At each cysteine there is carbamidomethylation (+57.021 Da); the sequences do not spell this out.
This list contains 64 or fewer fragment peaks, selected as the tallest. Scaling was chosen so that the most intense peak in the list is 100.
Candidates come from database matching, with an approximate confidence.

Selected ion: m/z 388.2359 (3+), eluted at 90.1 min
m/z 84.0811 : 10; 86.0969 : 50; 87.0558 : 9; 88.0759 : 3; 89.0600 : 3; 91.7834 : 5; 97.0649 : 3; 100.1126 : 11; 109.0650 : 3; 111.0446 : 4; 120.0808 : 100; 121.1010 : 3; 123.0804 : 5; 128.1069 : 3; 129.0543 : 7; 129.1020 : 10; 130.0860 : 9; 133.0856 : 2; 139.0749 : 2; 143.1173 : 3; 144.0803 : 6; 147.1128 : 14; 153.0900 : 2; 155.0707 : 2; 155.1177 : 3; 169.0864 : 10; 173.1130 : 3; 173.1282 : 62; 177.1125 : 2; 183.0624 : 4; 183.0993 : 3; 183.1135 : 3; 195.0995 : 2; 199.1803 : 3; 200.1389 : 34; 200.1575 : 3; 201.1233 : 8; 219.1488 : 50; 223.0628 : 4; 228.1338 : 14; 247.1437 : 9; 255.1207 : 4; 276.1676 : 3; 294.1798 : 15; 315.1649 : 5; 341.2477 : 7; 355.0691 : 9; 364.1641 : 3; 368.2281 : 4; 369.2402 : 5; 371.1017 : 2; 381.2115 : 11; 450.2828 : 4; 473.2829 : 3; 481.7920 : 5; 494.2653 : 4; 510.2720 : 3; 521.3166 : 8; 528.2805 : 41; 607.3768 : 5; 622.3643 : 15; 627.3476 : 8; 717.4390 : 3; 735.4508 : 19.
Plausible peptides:
1) SLNILTAFRK [0.95]
Formula: C53H91N15O14
Error: -1.0 ppm
Share of listed intensity explained: 57%
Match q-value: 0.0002
Protein: Endoplasmic reticulum resident protein 29 (Erp29, P57759)
Observed mass: 1161.686 Da
Residues whose order the peaks leave open: S1-L2, F8-R9
Peaks accounted for: 84.0811 Imm-K-NH3; 86.0969 Imm-L/I; 87.0558 Imm-N; 120.0808 Imm-F; 129.1020 y1-H2O; 130.0860 y1-NH3; 147.1128 y1; 173.1282 a2; 183.1135 b2-H2O; 200.1389 internal LN-CO; 201.1233 b2; 228.1338 internal LN; 315.1649 b3; 368.2281 y6²⁺; 450.2828 y3; 473.2829 y8-NH3²⁺; 481.7920 y8²⁺; 521.3166 y4; 622.3643 y5; 717.4390 y6-H2O; 735.4508 y6

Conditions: This one is from Mus musculus. Recorded for this sample: material: retina; genotype: Pde6b rd10 homozygous; health: retinitis pigmentosa model; time: postnatal day 38; setting: dark rearing to postnatal day 28, then cyclic light rearing for 9 days; sex: male. enzyme=trypsin. Measured on Q Exactive (HCD).